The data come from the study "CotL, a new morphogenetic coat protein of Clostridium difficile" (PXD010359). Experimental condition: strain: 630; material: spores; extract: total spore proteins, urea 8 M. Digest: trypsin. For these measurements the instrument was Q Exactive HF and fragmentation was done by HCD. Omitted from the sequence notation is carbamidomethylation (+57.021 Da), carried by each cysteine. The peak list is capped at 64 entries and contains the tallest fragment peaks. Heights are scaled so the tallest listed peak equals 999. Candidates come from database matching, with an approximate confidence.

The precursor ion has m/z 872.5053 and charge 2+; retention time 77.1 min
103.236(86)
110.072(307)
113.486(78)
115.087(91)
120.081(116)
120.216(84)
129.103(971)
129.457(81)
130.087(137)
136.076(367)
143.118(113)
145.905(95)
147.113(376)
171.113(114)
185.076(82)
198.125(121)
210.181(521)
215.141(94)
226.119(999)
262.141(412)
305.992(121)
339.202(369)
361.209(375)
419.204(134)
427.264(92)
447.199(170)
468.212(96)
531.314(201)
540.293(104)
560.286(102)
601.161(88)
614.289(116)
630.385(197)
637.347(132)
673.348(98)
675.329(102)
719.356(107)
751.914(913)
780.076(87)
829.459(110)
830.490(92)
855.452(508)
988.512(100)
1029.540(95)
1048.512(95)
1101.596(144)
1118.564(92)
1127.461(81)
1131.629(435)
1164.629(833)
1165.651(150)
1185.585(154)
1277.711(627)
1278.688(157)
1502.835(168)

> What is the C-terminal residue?
Lysine (K)

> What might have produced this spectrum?
KLPQIGNYSIVGIVDK [0.99]

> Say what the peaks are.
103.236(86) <none>
110.072(307) <none>
113.486(78) <none>
115.087(91) <none>
120.081(116) <none>
120.216(84) <none>
129.103(971) <y_1-H2O>
129.457(81) <none>
130.087(137) <y_1-NH3>
136.076(367) <Y immonium>
143.118(113) <none>
145.905(95) <none>
147.113(376) <y_1>
171.113(114) <none>
185.076(82) <none>
198.125(121) <none>
210.181(521) <none>
215.141(94) <none>
226.119(999) <none>
262.141(412) <y_2>
305.992(121) <none>
339.202(369) <internal LPQ>
361.209(375) <y_3>
419.204(134) <none>
427.264(92) <none>
447.199(170) <none>
468.212(96) <none>
531.314(201) <y_5>
540.293(104) <none>
560.286(102) <none>
601.161(88) <none>
614.289(116) <none>
630.385(197) <y_6>
637.347(132) <none>
673.348(98) <none>
675.329(102) <none>
719.356(107) <none>
751.914(913) <y_14++>
780.076(87) <none>
829.459(110) <none>
830.490(92) <y_8>
855.452(508) <none>
988.512(100) <none>
1029.540(95) <none>
1048.512(95) <none>
1101.596(144) <none>
1118.564(92) <none>
1127.461(81) <none>
1131.629(435) <none>
1164.629(833) <y_11>
1165.651(150) <none>
1185.585(154) <none>
1277.711(627) <y_12>
1278.688(157) <none>
1502.835(168) <y_14>

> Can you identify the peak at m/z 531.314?
m/z 531.314, ion y_5, the last 5 residues (GIVDK), charge 1+.

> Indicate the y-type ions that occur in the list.
y1, y2, y3, y5, y6, y8, y11, y12 and y14.

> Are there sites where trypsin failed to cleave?
Uncut after K1; total 1.

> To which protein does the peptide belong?
Sporulation protein yyac (CD630_01290, Q18CL8), residues 128 to 143.